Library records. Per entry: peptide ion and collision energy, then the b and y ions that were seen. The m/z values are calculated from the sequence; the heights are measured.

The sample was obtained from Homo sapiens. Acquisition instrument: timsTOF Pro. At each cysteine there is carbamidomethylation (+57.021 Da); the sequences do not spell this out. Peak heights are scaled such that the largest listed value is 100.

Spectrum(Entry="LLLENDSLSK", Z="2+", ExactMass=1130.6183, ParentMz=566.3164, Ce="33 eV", mz=[1018.542,985.520,905.457,792.373,785.404,663.331,549.288,347.229,340.259], intensity=[74.1,44.6,84.9,38.8,79.2,100.0,51.1,70.5,62.6], annotation=["y9","b9","y8","y7","b7","y6","y5","y3","b3"])

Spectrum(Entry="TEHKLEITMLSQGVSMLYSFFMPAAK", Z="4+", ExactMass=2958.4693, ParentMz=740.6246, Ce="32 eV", mz=[1468.746,1196.634,1061.512,898.449,851.462,827.927,784.411,734.877,664.349,542.279,531.260,517.280], intensity=[30.1,25.9,39.8,29.5,14.5,98.2,69.3,42.2,56.6,66.8,100.0,46.4], annotation=["b13","b10","y9","y8","b7","b15^2+","b14^2+","b13^2+","y6","b9^2+","y9^2+","y5"])

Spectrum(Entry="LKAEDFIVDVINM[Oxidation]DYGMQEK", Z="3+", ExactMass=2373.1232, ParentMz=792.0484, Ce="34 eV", mz=[1343.597,1244.529,1243.693,1131.445,1130.609,1031.541,1017.402,966.940,920.445,916.514,870.366,817.445,755.339,704.361,622.768,622.350,592.276,566.226,565.808,557.293,535.254,516.274,509.204,458.761], intensity=[81.9,38.3,50.3,88.6,49.0,36.2,59.7,69.1,38.9,38.3,47.7,42.3,69.8,6.0,50.3,6.0,65.1,78.5,100.0,45.6,51.7,77.8,57.0,79.9], annotation=["y11","y10","b11","y9","b10","b9","y8","y16^2+","b16^2+","b8","y7","b7","y6","b6","y10^2+","b11^2+","y5","y9^2+","b10^2+","b5","y4","b9^2+","y8^2+","b8^2+"])

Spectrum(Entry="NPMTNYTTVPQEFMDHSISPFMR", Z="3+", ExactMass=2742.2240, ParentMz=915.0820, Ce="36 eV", mz=[1367.624,1266.571,1220.555,1201.051,1150.527,1093.506,1089.515,1022.461,1011.974,997.425,953.909,923.393,910.927,861.392,837.429,822.345,812.866,750.397,721.297,684.315,550.281,444.191,343.143,212.103], intensity=[36.9,48.3,34.9,33.5,43.6,53.0,45.6,33.5,54.3,39.6,57.7,33.5,67.1,36.2,42.9,36.2,45.6,39.6,59.1,100.0,49.0,45.6,55.7,51.7], annotation=["y11","y21^2+","y10","y20^2+","y19^2+","y18^2+","y9","b9","y17^2+","b17^2+","b16^2+","b8","y15^2+","y14^2+","y7","b7","y13^2+","y6","b6","y11^2+","y4","b4","b3","b2"])

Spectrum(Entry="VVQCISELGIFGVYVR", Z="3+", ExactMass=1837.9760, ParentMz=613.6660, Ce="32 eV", mz=[986.498,929.476,910.515,853.493,816.392,740.409,600.317,593.341,536.319,487.233,437.251], intensity=[28.1,80.4,14.4,58.2,28.8,57.5,48.4,100.0,61.4,53.6,64.7], annotation=["b9","b8","y8","y7","b7","y6","b5","y5","y4","b4","y3"])